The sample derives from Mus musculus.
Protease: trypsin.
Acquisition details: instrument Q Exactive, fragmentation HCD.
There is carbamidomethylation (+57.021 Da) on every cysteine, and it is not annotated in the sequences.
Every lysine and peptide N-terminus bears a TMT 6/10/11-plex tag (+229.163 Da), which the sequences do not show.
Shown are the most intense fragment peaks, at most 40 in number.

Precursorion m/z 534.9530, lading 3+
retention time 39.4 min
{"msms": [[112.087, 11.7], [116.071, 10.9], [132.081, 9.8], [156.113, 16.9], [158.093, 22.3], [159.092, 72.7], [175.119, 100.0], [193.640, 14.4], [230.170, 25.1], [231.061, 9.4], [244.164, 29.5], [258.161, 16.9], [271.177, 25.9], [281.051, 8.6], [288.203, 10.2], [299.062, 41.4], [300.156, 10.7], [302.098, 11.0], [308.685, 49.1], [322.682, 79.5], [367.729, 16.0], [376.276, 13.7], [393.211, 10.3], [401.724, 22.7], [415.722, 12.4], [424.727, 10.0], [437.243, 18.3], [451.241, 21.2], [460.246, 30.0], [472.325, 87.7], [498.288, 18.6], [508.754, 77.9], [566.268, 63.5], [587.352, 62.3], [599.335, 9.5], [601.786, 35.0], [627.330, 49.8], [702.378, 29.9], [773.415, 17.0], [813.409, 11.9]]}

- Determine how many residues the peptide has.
  It has 11 residues.

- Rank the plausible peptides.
  REEWAN(+0.98)DALLR (99%)

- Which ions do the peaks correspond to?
  112.09 Imm-R-17 | 158.09 y1-17 | 159.09 Imm-W | 175.12 y1 | 193.64 b1(2+) | 230.17 intact tag | 231.06 internal N(+0.98)D | 258.16 b2(2+) | 271.18 y2-17 | 288.20 y2 | 300.16 internal DAL | 302.10 internal AN(+0.98)D | 322.68 b3(2+) | 415.72 b4(2+) | 451.24 b5(2+) | 472.33 y4 | 498.29 b2-17 | 508.75 b6(2+) | 566.27 b7(2+) | 587.35 y5 | 601.79 b8(2+) | 627.33 b3-17 | 702.38 y6 | 773.42 y7 | 813.41 b4-17

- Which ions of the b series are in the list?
  b1, b2, b3, b4, b5, b6, b7 and b8.

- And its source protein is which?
  Ecto-ADP-ribosyltransferase 3 (Art3, Q8R2G4), residues 57 to 67.